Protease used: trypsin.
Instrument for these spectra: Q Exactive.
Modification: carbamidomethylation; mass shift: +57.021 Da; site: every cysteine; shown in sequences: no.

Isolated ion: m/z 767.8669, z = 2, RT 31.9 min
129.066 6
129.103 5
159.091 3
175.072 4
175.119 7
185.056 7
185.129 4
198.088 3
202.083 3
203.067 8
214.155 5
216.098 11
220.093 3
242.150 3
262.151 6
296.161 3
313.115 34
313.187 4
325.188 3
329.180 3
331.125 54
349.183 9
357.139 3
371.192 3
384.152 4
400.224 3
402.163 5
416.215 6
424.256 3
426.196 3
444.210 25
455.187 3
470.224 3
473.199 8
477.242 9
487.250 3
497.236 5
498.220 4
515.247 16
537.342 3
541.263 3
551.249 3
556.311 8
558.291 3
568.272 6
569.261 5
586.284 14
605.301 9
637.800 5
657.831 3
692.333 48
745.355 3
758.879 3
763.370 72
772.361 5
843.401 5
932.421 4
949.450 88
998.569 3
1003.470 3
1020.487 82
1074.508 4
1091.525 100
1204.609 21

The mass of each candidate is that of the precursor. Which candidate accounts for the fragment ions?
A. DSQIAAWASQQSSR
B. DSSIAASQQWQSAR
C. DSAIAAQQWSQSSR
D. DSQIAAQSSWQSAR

Which one? A, DSQIAAWASQQSSR. Compare the matched b and y ions: 18 for A, 3 for B, 5 for C and 11 for D.

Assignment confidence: 0.99
What each peak is:
y10	1091.53
y8	949.45
y9	1020.49
y7	763.37
b3	331.13
y6	692.33
b3-H2O	313.12
b4	444.21
y11	1204.61
b5	515.25
b6	586.28
int SQ	216.10
y3	349.18
y5	605.30
y4	477.24
b2	203.07
y1	175.12
b2-H2O	185.06
b6-H2O	568.27
a4	416.22
y2	262.15
b5-H2O	497.24
b7	772.36
b6-NH3	569.26
int QI-CO	214.16
b8	843.40
b5-NH3	498.22
y8-NH3	932.42
int QIA	313.19
a2	175.07
int IA	185.13
y10-NH3	1074.51
int SQI	329.18
y9-NH3	1003.47
W immonium	159.09
int SQ-H2O	198.09
b4-H2O	426.20
a5	487.25
y7-H2O	745.36
int SQIA	400.22
int QI	242.15
a6	558.29
y12-H2O 2+	657.83